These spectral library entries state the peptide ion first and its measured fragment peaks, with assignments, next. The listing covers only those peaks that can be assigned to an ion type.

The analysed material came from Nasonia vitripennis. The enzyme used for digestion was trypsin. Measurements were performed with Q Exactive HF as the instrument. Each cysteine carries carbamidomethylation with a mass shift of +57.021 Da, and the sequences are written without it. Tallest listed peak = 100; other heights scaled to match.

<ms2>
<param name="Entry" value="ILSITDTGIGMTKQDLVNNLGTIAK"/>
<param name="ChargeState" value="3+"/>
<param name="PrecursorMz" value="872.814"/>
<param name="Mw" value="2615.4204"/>
<mz>199.180 200.139 201.123 215.139 218.150 227.175 296.197 314.207 489.303 716.442 830.475 851.964 929.545 937.018 937.513 987.536 1042.633 1045.053 1086.558 1095.575 1152.133 1157.650 1186.623 1195.638 1252.182 1252.677 1285.712 1413.812 1514.857 1702.926</mz>
<intensity>100.00 12.85 16.34 7.55 14.41 56.63 41.18 33.53 17.97 10.22 28.25 17.73 18.63 12.95 17.31 27.59 12.14 20.37 8.46 58.08 14.27 16.94 17.81 87.58 9.32 16.28 18.56 8.99 9.23 15.33</intensity>
<annotation>"a2" "y2-H2O" "y2-NH3" "internal IT" "y2" "b2" "b3-H2O" "b3" "y5" "y7" "y8" "y16++" "y9" "y18++" "y18++ 13C" "y19++" "y10" "y20++" "y21-H2O++" "y21++" "y22++" "y11" "y23-H2O++" "y23++" "y24++" "y24++ 13C" "y12" "y13" "y14" "y16"</annotation>
</ms2>
Probability: 0.99

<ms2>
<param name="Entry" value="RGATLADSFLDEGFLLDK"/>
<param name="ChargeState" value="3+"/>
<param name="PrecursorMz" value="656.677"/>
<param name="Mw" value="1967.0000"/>
<mz>147.112 262.138 375.221 488.306 570.333 667.343 685.363 692.399 754.385 772.390 821.433 891.465 919.462 936.466 1049.546</mz>
<intensity>57.50 29.94 32.31 25.23 28.12 25.35 67.73 39.03 60.72 80.59 26.93 32.10 100.00 96.78 39.87</intensity>
<annotation>"y1" "y2" "y3" "y4" "b6" "b7-H2O" "b7" "y6" "b8-H2O" "b8" "y7" "a9" "b9" "y8" "y9"</annotation>
</ms2>
Probability: 0.99

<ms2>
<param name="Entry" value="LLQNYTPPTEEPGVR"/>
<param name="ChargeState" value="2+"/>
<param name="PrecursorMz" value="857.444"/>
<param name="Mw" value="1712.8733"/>
<mz>136.075 175.118 199.180 227.175 242.149 243.108 278.112 355.232 356.191 361.149 379.160 406.170 428.260 452.248 469.276 491.254 507.215 519.255 554.243 557.304 615.312 632.341 705.390 715.372 716.363 733.384 735.358 787.389 848.929 884.445 964.477 981.496 1064.536 1082.544 1245.608 1359.649 1470.672 1487.707</mz>
<intensity>2.66 2.80 6.62 5.44 3.92 7.50 3.27 5.91 1.95 2.95 1.91 4.79 14.42 2.38 4.11 12.12 3.00 2.61 2.75 4.64 2.10 5.24 1.33 2.82 4.96 4.66 3.38 1.29 1.89 9.75 3.16 100.00 1.45 31.76 10.74 12.79 1.38 1.39</intensity>
<annotation>"immonium Y" "y1" "a2" "b2" "internal LQ" "internal QN" "internal NY" "b3" "internal LQN" "internal NYT-H2O" "internal NYT" "internal QNY" "y4" "b4-NH3" "b4" "y9++" "internal QNYT" "internal LQNY" "internal PPTEE" "y5" "b5-NH3" "b5" "a6" "b6-H2O" "b6-NH3" "b6" "y13-H2O++" "y7" "precursor-NH3++" "y8" "y9-NH3" "y9" "y10-H2O" "y10" "y11" "y12" "y13-NH3" "y13"</annotation>
</ms2>
Probability: 0.99

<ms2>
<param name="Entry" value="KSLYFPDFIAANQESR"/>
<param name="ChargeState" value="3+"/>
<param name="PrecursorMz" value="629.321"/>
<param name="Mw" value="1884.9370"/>
<mz>136.075 175.119 262.150 360.154 391.193 519.256 616.264 633.294 639.345 704.330 758.340 775.368 851.427 998.496 1111.571</mz>
<intensity>71.34 49.02 17.96 13.40 15.37 15.69 12.26 38.40 19.04 70.21 14.25 100.00 42.60 81.15 16.59</intensity>
<annotation>"immonium Y" "y1" "y2" "internal FPD" "y3" "y4" "y5-NH3" "y5" "b5" "y6" "y7-NH3" "y7" "b7" "b8" "b9"</annotation>
</ms2>
Probability: 0.99